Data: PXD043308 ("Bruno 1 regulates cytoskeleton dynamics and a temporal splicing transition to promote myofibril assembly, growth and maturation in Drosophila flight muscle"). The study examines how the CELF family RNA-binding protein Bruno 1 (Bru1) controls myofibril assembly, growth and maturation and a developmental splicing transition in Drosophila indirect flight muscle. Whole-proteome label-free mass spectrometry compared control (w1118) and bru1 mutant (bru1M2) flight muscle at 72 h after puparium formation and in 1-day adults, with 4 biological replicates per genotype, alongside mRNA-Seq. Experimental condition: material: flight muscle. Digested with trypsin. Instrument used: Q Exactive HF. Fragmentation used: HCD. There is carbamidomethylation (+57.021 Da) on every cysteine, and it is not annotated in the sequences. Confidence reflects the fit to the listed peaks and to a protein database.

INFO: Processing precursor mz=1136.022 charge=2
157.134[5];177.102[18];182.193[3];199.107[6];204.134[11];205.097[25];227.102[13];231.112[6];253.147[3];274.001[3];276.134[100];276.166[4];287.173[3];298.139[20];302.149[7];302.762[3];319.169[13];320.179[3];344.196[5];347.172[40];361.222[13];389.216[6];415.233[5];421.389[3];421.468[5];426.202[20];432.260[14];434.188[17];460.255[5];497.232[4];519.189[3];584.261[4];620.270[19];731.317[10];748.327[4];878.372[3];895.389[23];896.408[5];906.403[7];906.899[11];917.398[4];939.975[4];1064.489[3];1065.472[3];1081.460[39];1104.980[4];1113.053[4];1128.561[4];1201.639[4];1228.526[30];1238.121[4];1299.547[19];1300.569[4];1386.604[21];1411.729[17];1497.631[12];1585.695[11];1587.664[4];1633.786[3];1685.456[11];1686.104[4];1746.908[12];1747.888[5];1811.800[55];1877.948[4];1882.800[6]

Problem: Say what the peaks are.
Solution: 204.134 y2 +GK, 434.188 y4 +DD, 620.270 y5 +W, 748.327 y6 +Q, 895.389 y7 +F, 1081.460 y9 +GE, 1228.526 y10 +F, 1299.547 y11 +A, 1386.604 y12 +S, 1585.695 y14 +AQ, 1811.800 y16 +PE, 906.403 y16++, 1882.800 y17 +A, 205.097 b2 +GF, 276.134 b3 +A, 389.216 b4 +I, 460.255 b5 +A, 878.372 y7-NH3, 1497.631 y13-NH3, 1633.786 b16-H2O, 177.102 a2, 361.222 a4, 432.260 a5, 199.107 int PE-CO, 227.102 int PE, 298.139 int APE, 426.202 int PEAQ, 906.899 y16++ iso1

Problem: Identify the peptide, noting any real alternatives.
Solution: GFAIAPEAQSAFGEFQWDDGK
Confidence: 0.99

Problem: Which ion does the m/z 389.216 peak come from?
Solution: The identity of the m/z 389.216 peak is b4: the first 4 residues (GFAI), charge 1+.

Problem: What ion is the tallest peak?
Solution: Identity of m/z 276.134: b3 - the first 3 residues (GFA), charge 1+.

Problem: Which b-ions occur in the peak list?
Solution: b2, b3, b4 and b5.